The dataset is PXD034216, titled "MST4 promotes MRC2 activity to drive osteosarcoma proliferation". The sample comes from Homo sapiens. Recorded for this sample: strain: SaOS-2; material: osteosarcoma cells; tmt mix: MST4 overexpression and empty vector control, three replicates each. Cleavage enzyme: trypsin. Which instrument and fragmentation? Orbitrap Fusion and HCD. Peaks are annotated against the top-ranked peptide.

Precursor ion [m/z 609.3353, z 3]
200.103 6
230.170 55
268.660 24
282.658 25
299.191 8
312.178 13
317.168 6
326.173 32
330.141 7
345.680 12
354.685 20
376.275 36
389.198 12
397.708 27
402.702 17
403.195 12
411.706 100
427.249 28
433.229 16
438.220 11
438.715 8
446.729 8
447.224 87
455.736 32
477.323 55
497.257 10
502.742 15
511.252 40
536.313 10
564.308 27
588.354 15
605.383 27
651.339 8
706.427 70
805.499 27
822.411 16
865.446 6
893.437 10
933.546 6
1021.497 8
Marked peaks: 376.275 is y1 +K(+229.16); 477.323 is y2 +T; 605.383 is y3 +Q; 706.427 is y4 +T; 805.499 is y5 +V; 933.546 is y6 +Q; 299.191 is b1 +(+229.16)-S(-18.01); 427.249 is b2 +Q; 564.308 is b3 +H; 282.658 is b3²⁺; 651.339 is b4 +S; 326.173 is b4²⁺; 354.685 is b5²⁺ +G; 822.411 is b6 +N; 411.706 is b6²⁺; 893.437 is b7 +A; 447.224 is b7²⁺; 1021.497 is b8 +Q; 511.252 is b8²⁺; 588.354 is y3-NH3; 317.168 is b4-H2O²⁺; 345.680 is b5-H2O²⁺; 402.702 is b6-H2O²⁺; 403.195 is b6-NH3²⁺; 438.220 is b7-H2O²⁺; 438.715 is b7-NH3²⁺; 502.742 is b8-NH3²⁺; 536.313 is a3; 865.446 is a7; 200.103 is int. AQ; 330.141 is int. SGNA; 230.170 is cleaved tag
Ranked matches:
1. (+229.16)-S(-18.01)QHSGNAQVTQTK(+229.16) (90%)
Mass error: -0.4 ppm
Backbone bonds with an ion: 12 of 12
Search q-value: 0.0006
Measured neutral mass: 1824.984 Da